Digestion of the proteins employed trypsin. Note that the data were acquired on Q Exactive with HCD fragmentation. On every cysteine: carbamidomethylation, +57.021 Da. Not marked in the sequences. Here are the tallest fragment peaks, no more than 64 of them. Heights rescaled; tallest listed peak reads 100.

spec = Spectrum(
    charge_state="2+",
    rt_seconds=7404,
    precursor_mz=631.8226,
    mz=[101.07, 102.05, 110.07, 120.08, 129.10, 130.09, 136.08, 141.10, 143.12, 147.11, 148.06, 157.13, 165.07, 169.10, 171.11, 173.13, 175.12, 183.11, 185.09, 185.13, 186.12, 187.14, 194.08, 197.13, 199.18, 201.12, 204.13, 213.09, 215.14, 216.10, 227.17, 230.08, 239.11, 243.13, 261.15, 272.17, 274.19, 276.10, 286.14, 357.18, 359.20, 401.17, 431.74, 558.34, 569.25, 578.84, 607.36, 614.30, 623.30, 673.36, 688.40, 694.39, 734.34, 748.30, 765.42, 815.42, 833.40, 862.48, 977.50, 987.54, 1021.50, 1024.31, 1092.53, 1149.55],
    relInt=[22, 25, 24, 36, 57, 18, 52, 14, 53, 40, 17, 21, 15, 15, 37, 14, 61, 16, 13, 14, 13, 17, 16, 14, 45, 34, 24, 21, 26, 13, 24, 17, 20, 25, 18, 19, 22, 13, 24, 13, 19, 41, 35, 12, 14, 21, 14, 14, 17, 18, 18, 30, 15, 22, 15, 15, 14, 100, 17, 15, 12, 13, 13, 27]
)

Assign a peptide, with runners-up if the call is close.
{"IGDDPASAVYVR": 0.99}

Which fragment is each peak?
{"Imm-Y": 136.08, "a_2": 143.12, "b_2": 171.11, "y_1": 175.12, "y_2": 274.19, "b_3": 286.14, "b_4": 401.17, "y_8 2+": 431.74, "b_6": 569.25, "y_5": 607.36, "y_6": 694.39, "y_7": 765.42, "y_8": 862.48, "y_9": 977.50, "y_10": 1092.53, "y_11": 1149.55}

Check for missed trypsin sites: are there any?
No missed cleavages.